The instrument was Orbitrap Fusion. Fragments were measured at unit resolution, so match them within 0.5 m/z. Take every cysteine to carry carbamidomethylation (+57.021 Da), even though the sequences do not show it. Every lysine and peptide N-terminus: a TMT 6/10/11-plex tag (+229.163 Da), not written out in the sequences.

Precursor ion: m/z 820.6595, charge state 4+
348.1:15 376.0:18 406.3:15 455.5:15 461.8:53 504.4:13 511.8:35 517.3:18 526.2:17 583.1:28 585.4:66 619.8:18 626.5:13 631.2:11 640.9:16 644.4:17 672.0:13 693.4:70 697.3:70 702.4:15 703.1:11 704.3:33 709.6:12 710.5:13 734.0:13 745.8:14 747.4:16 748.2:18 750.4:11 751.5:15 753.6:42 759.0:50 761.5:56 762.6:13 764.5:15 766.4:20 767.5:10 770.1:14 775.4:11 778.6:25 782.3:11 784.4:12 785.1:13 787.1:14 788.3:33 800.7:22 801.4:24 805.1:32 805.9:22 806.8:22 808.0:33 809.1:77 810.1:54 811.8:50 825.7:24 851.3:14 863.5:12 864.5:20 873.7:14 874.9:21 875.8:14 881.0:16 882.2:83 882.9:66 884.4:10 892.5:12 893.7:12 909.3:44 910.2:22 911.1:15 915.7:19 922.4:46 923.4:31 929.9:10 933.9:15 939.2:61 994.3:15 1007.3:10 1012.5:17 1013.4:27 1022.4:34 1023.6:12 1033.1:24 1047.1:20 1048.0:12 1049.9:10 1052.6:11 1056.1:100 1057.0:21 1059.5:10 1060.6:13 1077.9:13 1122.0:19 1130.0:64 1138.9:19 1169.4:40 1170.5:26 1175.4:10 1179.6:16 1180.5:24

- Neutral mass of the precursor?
  (m/z − 1.00728) × 4 = 3278.609 Da.

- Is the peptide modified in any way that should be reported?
  Yes, record phosphorylation on S3 and oxidation on M10.

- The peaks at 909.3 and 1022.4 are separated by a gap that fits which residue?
  The residue mass of leucine or isoleucine (L/I) is 113.1, which matches the gap of 113.1.

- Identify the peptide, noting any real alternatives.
  VQS[+79.9663]GLDLFSM[+15.9949]LLEQNDLEPGHTELLR
Confidence: 0.99

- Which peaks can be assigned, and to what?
  461.8: y8^2, 526.2: b3-H3PO4 or y9^2, 631.2: y5, 697.3: y12^2, 704.3: y18^3, 753.6: y19^3, 761.5: y13^2, 882.2: y15^2, 909.3: b6, 910.2: b6 13C, 922.4: y8, 923.4: y8 13C, 939.2: y16^2, 1012.5: y17^2, 1022.4: b7, 1023.6: b7 13C, 1056.1: y18^2, 1130.0: y19^2, 1169.4: b8, 1170.5: b8 13C

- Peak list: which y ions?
  y5, y8, y12, y13, y15, y16, y17, y18 and y19.